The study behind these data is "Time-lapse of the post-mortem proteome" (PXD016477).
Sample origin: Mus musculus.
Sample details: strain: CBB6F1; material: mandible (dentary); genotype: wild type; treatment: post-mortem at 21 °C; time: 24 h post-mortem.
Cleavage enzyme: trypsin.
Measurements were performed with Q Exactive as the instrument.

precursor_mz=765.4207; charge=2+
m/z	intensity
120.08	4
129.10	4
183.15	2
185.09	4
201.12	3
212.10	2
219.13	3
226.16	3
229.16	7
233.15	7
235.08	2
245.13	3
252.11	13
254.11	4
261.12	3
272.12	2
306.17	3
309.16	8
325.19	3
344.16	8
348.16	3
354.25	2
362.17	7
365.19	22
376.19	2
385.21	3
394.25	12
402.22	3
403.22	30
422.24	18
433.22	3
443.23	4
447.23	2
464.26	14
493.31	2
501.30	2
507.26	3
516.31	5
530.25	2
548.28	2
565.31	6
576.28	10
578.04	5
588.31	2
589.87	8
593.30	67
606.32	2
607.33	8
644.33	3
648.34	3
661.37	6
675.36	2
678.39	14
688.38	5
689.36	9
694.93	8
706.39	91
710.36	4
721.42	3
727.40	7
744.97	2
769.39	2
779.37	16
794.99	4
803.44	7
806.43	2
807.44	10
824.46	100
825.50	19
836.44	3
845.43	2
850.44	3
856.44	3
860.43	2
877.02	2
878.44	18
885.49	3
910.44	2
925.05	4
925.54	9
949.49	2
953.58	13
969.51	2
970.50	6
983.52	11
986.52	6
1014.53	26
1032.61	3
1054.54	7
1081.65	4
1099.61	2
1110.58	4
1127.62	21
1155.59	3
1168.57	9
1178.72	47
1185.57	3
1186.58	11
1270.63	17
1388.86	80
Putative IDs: {"NHLVEIPPNLPSSL": "99%"}
Monoisotopic mass: 1528.8249 Da | Bond coverage: 10 of 13 | Neutral mass: 1528.827 Da | Peptide ends: one end was not made by the enzyme
Peaks accounted for: internal PS 185.09 | y2-H2O+ 201.12 | internal PN 212.10 | y2+ 219.13 | b2-NH3+ 235.08 | b2+ 252.11 | internal PSS-H2O 254.11 | internal PSS 272.12 | y3+ 306.17 | internal PPN 309.16 | internal PNL 325.19 | b3-NH3+ 348.16 | b3+ 365.19 | y4-H2O+ 385.21 | b7++ 402.22 | y4+ 403.22 | internal IPPN 422.24 | b4-NH3+ 447.23 | b4+ 464.26 | y5+ 516.31 | a5+ 565.31 | b5-NH3+ 576.28 | b5+ 593.30 | a6+ 678.39 | b6-H2O+ 688.38 | b6-NH3+ 689.36 | b6+ 706.39 | y7+ 727.40 | b7+ 803.44 | y8+ 824.46 | b9+ 1014.53 | b10+ 1127.62